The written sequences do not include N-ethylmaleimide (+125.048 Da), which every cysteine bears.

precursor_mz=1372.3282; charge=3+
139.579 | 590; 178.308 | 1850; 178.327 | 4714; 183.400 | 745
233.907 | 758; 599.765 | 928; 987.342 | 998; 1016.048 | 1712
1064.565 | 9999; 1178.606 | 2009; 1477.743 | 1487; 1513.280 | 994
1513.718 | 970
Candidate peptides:
- EVLEDNFGGEAPMANGQPMPPPNFQQPQQQGVNKPPVK (tentative)
Observed mass: 4113.963 Da
Fragment annotation: y18++ 1016.048, y19++ 1064.565, y21++ 1178.606, y27++ 1477.743, y28++ 1513.280

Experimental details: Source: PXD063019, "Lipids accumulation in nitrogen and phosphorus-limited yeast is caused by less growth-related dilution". Organisms in this study: Yarrowia lipolytica and Rhodotorula toruloides. The proteins underwent trypsin digestion. Fragmented using HCD.